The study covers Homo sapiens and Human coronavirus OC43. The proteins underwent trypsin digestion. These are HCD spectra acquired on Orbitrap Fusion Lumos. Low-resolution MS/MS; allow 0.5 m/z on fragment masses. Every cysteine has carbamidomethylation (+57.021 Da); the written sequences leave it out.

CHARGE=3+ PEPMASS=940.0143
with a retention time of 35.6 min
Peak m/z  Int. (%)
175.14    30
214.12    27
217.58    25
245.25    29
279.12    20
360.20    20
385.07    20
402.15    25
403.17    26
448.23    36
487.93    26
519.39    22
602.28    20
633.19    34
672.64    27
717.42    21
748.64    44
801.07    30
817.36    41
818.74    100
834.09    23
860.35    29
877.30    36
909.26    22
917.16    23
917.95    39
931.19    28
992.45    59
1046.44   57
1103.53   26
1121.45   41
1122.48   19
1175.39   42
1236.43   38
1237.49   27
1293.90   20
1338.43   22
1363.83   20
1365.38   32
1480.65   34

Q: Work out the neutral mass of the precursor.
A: 2817.021 Da, obtained as 3 × (m/z − 1.00728).

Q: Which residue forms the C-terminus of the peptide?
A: That is arginine (R).

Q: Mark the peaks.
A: 175.14 y1 | 448.23 y3 | 519.39 y4 | 633.19 y5 | 877.30 y7 | 992.45 y8 | 1121.45 y9 | 1236.43 y10 | 1365.38 y11 | 1480.65 y12 | 602.28 b5 | 1046.44 b8 | 1175.39 b9 | 1338.43 b10 | 860.35 y7-NH3 | 1103.53 y9-H2O | 1122.48 y9 isotope | 1237.49 y10 isotope

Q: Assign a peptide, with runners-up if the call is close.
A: FDHDSWEEEYDEDEDEDNACLR
Confidence in the match: near certain, 99%